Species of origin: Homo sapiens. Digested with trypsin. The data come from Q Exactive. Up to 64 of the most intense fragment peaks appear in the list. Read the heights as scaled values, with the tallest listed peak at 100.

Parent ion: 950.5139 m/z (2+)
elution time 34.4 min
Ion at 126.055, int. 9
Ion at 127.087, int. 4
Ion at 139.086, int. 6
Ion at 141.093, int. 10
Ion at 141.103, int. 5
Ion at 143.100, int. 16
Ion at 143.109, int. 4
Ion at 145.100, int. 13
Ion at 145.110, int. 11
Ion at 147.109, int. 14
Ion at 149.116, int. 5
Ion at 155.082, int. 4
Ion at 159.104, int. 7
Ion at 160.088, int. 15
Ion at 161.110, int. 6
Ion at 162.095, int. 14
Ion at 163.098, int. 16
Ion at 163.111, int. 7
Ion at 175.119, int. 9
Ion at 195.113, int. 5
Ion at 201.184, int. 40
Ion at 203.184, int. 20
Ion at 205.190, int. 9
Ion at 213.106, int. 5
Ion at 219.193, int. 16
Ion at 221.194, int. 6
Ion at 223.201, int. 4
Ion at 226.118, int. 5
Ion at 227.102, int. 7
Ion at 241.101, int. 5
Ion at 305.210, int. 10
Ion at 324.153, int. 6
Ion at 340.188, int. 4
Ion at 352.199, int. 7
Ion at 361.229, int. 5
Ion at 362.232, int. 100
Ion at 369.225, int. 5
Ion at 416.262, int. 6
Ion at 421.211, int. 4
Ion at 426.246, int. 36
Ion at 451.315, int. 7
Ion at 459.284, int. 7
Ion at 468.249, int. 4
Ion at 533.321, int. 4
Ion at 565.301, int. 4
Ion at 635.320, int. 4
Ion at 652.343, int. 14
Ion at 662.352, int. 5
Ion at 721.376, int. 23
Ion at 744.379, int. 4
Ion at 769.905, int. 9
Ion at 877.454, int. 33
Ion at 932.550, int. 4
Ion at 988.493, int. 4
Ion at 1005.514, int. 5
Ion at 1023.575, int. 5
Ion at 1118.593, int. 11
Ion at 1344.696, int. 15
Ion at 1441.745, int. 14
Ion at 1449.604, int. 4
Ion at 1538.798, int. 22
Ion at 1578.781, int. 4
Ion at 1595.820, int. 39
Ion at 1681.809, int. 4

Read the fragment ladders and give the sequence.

Precursor: m/z 950.5139; charge: 2+; neutral mass: 1899.013 Da.

Stepping through the y ions from the C-terminus, beginning from water plus a proton (19.018):
y1 175.119: +156.101 = R
y3 369.225: +194.106 = a mass that would fit P + P
y4 426.246: +57.021 = G
y6 652.343: +226.097 = possibly E + P
y8 877.454: +225.111 = possibly P + Q
y9 1005.514: +128.060 = Q
y10 1118.593: +113.079 = L/I
y12 1344.696: +226.103 = possibly E + P
y13 1441.745: +97.049 = P
y14 1538.798: +97.053 = P
Spacing between the final y ion and MH+: 361.22 = G with the terminal +304.21

b series, N-terminal end first, starting from the mass of a proton (1.007):
b1 362.232: +361.225 = G with the terminal +304.21
b2 459.284: +97.052 = P
b? 1023.575: +564.291 = an unresolved gap

These steps get as far as [+304.2054]-GPP<226.103>LQ<225.111><226.097>G<194.106>R, leaving the gaps open. I and L are not distinguished.

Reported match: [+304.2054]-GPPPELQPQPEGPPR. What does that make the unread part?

The gap of 226.103 is PE, calculated 226.095.
The gap of 225.111 is PQ, calculated 225.111.
The gap of 226.097 is PE, calculated 226.095.
The gap of 194.106 is PP, calculated 194.106.
The peptide's calculated mass is 1899.016 Da.

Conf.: secure
Assignments: 175.12 [y1] | 369.23 [y3] | 426.25 [y4] | 652.34 [y6] | 877.45 [y8] | 1005.51 [y9] | 1118.59 [y10] | 1344.70 [y12] | 1441.75 [y13] | 721.38 [y13^2] | 1538.80 [y14] | 769.91 [y14^2] | 362.23 [b1] | 459.28 [b2] | 1023.58 [b7] | 352.20 [y3-NH3] | 635.32 [y6-NH3] | 988.49 [y9-NH3] | 127.09 [int(GP-CO)] | 155.08 [int(GP)] | 195.11 [int(PP)] | 226.12 [int(QP)] | 227.10 [int(PE)] | 340.19 [int(PEL)] | 421.21 [int(PPPE)] | 468.25 [int(PELQ)] | 565.30 [int(PPELQ)] | 662.35 [int(PPPELQ)] | 305.21 [intact tag]